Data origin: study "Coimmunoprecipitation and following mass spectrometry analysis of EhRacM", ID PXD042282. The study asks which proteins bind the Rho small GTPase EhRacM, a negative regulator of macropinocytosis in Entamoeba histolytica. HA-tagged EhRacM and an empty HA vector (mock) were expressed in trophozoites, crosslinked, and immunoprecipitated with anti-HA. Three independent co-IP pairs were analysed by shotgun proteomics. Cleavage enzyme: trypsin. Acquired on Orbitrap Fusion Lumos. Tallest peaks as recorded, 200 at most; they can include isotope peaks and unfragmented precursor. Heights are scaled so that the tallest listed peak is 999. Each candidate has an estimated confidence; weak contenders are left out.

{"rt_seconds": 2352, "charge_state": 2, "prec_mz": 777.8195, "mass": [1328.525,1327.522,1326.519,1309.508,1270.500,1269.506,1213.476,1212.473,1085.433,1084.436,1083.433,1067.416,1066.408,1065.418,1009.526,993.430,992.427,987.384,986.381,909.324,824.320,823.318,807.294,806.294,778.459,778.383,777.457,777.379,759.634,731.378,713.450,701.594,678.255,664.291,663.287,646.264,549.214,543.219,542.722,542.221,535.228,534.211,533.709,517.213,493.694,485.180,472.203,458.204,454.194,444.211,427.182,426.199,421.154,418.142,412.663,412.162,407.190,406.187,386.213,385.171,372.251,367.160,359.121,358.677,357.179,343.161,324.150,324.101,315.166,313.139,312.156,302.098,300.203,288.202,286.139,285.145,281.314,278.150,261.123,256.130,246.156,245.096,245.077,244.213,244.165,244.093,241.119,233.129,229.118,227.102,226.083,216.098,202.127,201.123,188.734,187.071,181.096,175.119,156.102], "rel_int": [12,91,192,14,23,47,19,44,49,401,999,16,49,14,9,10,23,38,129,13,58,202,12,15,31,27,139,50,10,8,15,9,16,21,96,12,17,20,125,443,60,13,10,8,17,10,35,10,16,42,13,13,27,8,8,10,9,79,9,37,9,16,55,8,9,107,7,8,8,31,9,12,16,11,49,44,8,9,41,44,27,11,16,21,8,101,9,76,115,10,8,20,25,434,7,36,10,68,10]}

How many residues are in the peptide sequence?
Length: 13 residues.

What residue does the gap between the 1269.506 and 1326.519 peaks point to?
The gap comes to 57.013. The residue that fits is glycine (G), residue mass 57.021.

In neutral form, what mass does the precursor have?
1553.624 Da, from (m/z − 1.00728) × 2.

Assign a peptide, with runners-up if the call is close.
DIGGEPYC(cam)QEC(cam)AR
Posterior probability: 0.99
Lower-ranked matches: -

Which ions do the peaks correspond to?
y8 1083.433, y8++ 542.221, a2 201.123, y8 iso1 1084.436, y6 823.318, y11 1326.519, y7 986.381, y8++ iso1 542.722, b2 229.118, b4 343.161, int(GGE) 244.093, y5 663.287, y11 iso1 1327.522, y3 406.187, int(PY-CO) 233.129, y1 175.119, y4 535.228, y6 iso1 824.320, b3 286.139, y8-NH3 1066.408, y8 iso2 1085.433, y10 1269.506, y9 1212.473, a5 444.211, int(PY) 261.123, y7 iso1 987.384, int(GE) 187.071, b5 472.203, y2 246.156, int(PYC(cam)) 421.154, a2 iso1 202.127, y10 iso1 1270.500, y5 iso1 664.291, y8++ iso2 543.219, y9 iso1 1213.476, y7++ 493.694, int(PYC(cam)Q) 549.214, int(PYC(cam)QE) 678.255, b5-H2O 454.194, y8-NH3 iso1 1067.416, y6-NH3 806.294, y8-H2O 1065.418, y8-NH3++ iso1 534.211, y11 iso2 1328.525, y5-NH3 646.264, y6-NH3 iso1 807.294, y6++ 412.162, y8-NH3++ 533.709, y7-NH3++ 485.180, int(EP) 227.102, y3 iso1 407.190, int(IGGE) 357.179, int(C(cam)QE) 418.142, y4-H2O 517.213, int(YC(cam)) 324.101, a4 315.166, int(GGE-H2O) 226.083, y6++ iso1 412.663

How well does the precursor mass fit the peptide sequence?
m/z calculated: 777.8192. Resulting error: +0.4 ppm.

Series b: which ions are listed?
b2, b3, b4 and b5.

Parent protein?
LIM zinc finger domain containing protein (EHI_001070, C4M1I7), residues 132 to 144.